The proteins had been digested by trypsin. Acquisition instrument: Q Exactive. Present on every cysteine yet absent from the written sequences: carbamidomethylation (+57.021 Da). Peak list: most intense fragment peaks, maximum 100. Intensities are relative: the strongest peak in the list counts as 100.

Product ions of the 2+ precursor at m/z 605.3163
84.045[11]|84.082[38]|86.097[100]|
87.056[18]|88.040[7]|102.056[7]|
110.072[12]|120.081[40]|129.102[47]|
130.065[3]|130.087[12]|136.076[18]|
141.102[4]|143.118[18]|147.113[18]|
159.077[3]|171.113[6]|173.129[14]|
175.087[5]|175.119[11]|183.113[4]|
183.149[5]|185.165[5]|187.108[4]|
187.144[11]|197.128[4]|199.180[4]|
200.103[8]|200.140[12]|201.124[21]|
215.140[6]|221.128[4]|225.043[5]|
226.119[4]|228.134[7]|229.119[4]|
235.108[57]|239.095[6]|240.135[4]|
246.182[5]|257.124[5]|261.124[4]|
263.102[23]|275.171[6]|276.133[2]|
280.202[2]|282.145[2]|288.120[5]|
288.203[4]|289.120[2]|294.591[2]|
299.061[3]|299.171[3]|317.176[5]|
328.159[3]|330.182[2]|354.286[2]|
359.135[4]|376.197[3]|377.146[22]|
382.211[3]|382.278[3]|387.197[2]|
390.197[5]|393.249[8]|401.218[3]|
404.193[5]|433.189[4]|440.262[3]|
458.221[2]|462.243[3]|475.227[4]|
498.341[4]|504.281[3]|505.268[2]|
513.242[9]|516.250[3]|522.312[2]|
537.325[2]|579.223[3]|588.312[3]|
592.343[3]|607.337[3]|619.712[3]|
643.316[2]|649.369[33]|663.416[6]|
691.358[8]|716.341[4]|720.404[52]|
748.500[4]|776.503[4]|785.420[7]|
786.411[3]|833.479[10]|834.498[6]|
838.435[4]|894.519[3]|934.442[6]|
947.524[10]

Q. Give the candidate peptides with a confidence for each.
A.
* DFNLAGAQFVK (prob. 99%)

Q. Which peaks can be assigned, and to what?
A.
86.097,imm(L/I)
235.108,a2
720.404,y7
129.102,y1-18
120.081,imm(F)
84.082,imm(K-17)
649.369,y6
263.102,b2
377.146,b3
87.056,imm(N)
147.113,y1
200.140,internal-NL-28
130.087,y1-17
84.045,imm(Q-17)
833.479,y8
947.524,y9
393.249,y3
200.103,internal-AQ
228.134,internal-NL
88.040,a1
404.193,internal-GAQF
246.182,y2
257.124,internal-GAQ
359.135,b3-18
328.159,internal-AGAQ
299.171,internal-NLA
504.281,y4-17
592.343,y5
276.133,internal-QF

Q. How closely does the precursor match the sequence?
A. m/z (calc) = 605.3168; error = -0.8 ppm.

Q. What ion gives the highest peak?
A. The peak at m/z 86.097 belongs to imm(L/I), i.e. the immonium ion of leucine or isoleucine.